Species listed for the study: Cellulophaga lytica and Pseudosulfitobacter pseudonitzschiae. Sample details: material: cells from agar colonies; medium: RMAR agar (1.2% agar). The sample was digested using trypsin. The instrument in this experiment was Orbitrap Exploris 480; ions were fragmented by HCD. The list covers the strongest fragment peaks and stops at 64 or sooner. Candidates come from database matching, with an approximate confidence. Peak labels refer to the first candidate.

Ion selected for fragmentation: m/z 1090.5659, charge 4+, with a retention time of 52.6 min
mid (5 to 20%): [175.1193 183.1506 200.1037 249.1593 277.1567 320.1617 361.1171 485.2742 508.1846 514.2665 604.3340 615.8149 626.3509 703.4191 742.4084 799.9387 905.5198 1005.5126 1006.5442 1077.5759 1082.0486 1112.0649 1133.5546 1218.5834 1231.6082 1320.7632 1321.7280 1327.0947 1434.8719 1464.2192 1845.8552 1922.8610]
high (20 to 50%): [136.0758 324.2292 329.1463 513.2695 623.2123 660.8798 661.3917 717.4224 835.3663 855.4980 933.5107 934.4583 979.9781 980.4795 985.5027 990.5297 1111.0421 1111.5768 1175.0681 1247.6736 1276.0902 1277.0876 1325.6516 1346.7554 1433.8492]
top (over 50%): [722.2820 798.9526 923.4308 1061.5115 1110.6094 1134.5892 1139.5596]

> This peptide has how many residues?
Peptide length = 38 residues.

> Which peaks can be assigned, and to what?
[(175.1193, "y1 +R"), (985.5027, "y8"), (1845.8552, "y15"), (923.4308, "y15^2+"), (979.9781, "y16^2+ +L"), (1061.5115, "y17^2+ +Y"), (1111.0421, "y18^2+ +V"), (1139.5596, "y19^2+ +G"), (1175.0681, "y20^2+ +A"), (1218.5834, "y21^2+ +S"), (1276.0902, "y22^2+ +D"), (1325.6516, "y23^2+ +V"), (200.1037, "b2 +AQ"), (329.1463, "b3 +E"), (513.2695, "b5 +IA"), (626.3509, "b6 +I"), (1110.6094, "b10"), (604.3340, "b11^2+ +P"), (1320.7632, "b12 +I"), (660.8798, "b12^2+"), (1433.8492, "b13 +I"), (717.4224, "b13^2+"), (798.9526, "b14^2+ +Y"), (855.4980, "b15^2+ +L"), (485.2742, "a5"), (249.1593, "int(IY-CO)"), (277.1567, "int(IY)"), (320.1617, "int(GVY)"), (324.2292, "int(LPI)"), (136.0758, "imm(Y)"), (980.4795, "y16^2+ 13C")]

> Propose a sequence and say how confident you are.
#1 AQEIAIENKLPIIYLVDSAGVYLPMQDEIFPDKEHFGR [0.99]

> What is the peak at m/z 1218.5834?
m/z 1218.5834 is due to y21^2+, that is, the last 21 residues (SAGVYLPMQDEIFPDKEHFGR), charge 2+.